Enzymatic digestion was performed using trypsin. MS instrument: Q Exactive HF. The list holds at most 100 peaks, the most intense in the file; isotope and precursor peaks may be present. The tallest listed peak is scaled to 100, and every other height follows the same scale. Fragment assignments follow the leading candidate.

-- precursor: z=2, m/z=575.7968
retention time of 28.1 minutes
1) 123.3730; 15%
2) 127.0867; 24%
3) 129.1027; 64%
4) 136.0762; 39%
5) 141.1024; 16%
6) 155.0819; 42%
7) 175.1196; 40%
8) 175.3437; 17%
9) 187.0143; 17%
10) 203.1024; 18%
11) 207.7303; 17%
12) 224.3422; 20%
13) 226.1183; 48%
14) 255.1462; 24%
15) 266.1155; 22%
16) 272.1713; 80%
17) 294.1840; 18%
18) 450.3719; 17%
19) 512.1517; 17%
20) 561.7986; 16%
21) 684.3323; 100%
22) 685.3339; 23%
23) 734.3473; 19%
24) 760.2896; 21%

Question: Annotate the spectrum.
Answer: 175.1196 = y(1), 272.1713 = y(2), 684.3323 = y(6), 155.0819 = b(2), 226.1183 = b(3), 255.1462 = y(2)-17, 127.0867 = a(2), 685.3339 = y(6) 13C

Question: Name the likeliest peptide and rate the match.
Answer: GPALQPGEEPR
Chance of being right: 0.99

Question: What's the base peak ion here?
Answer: Identity of m/z 684.3323: y(6) - the last 6 residues (PGEEPR), charge 1+.

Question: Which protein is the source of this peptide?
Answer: RAD52 homolog (Aud_007667, A0A8E0QU47, Aspergillus udagawae), residues 60 to 70; it is shared, with other genes numbering 7.